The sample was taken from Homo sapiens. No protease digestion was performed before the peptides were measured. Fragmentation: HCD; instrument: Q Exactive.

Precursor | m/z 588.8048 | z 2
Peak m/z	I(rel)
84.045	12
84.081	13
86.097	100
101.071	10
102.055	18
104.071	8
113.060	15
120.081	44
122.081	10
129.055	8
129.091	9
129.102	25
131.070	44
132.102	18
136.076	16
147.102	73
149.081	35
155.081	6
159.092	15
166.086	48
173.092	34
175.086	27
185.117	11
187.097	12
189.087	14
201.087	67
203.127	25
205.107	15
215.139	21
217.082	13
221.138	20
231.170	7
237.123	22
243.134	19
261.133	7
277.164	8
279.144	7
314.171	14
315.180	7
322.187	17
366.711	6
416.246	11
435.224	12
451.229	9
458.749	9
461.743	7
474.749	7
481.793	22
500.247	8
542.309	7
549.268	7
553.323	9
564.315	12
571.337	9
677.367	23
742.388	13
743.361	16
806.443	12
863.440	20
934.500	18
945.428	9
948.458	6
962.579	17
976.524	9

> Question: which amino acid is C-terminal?
That is phenylalanine (F).

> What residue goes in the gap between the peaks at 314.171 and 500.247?
The interval measures 186.076 and matches tryptophan (W), residue mass 186.079.

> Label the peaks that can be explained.
84.045 (E-H2O immonium) | 84.081 (K-NH3 immonium) | 86.097 (L/I immonium) | 102.055 (E immonium) | 120.081 (F immonium) | 159.092 (W immonium) | 166.086 (y1) | 173.092 (a2) | 201.087 (b2) | 237.123 (y2) | 314.171 (b3) | 435.224 (y4) | 461.743 (b8-H2O^2) | 500.247 (b4) | 542.309 (internal-LWKN) | 549.268 (y5) | 677.367 (y6) | 742.388 (b6) | 863.440 (y7) | 976.524 (y8)

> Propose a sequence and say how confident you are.
AELWKNPTAF
Match confidence: 99%